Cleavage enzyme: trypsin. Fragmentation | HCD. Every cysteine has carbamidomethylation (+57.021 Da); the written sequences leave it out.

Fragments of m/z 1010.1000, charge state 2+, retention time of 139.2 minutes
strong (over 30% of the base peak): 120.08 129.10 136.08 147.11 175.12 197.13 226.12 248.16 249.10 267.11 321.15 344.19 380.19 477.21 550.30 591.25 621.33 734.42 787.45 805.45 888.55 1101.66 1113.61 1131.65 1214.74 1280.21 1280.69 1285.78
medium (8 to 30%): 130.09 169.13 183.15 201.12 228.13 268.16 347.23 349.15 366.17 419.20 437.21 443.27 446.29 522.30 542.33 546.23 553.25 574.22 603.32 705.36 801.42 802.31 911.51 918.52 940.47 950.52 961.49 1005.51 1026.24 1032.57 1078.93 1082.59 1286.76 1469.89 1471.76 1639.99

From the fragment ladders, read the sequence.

Precursor at m/z 1010.1000 and 2+, hence neutral mass 2018.185 Da.

With water plus a proton (19.018) as the starting point, the y ladder from the C-terminus reads:
y1 147.11: +128.09 = K
y2 248.16: +101.05 = T
y3 347.23: +99.07 = V
y4 446.29: +99.06 = V
y ion 888.55: +442.26 = an unassigned stretch
y ion 1101.66: +213.11 = a mass that would fit G + R, or N + V
y ion 1214.74: +113.08 = L/I
y ion 1285.78: +71.04 = A
y ion 1469.89: +184.11 = a mass that would fit A + L/I
y ion 1639.99: +170.10 = a mass that would fit A + V, or G + L/I
Between the last y ion and the whole peptide (MH+): 379.20 = an unassigned stretch

Stepping through the b ions from the N-terminus, beginning from a proton (1.007):
b2 267.11: +266.10 = a mass that would fit E + H
b3 380.19: +113.08 = L/I
b4 437.21: +57.02 = G
b5 550.30: +113.09 = L/I
b6 621.33: +71.03 = A
b7 734.42: +113.09 = L/I
b8 805.45: +71.03 = A
b9 918.52: +113.07 = L/I
b10 1032.57: +114.05 = N
b11 1131.65: +99.08 = V

From these steps alone: [266.10 Da]LGLALALNV[442.26 Da]VVTK. Any L could be I.

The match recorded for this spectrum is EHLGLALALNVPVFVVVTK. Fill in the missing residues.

EH weighs 266.102, for the gap of 266.10.
PVFV weighs 442.258, for the gap of 442.26.
Calculated mass 2018.193 Da; observed 2018.185 Da.

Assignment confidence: secure
Fragment assignments: 147.11: y1+; 248.16: y2+; 347.23: y3+; 446.29: y4+; 888.55: y8+; 1101.66: y10+; 1214.74: y11+; 1285.78: y12+; 1469.89: y14+; 1639.99: y16+; 267.11: b2+; 380.19: b3+; 437.21: b4+; 550.30: b5+; 621.33: b6+; 734.42: b7+; 805.45: b8+; 918.52: b9+; 1032.57: b10+; 1131.65: b11+; 787.45: b15++; 129.10: y1-H2O+; 130.09: y1-NH3+; 542.33: y10-H2O++; 249.10: b2-H2O+; 419.20: b4-H2O+; 603.32: b6-H2O+; 522.30: a5+; 169.13: int. VP-CO; 197.13: int. VP; 201.12: int. VT; 228.13: int. LN; 344.19: int. PVF; 443.27: int. VPVF; 120.08: F immonium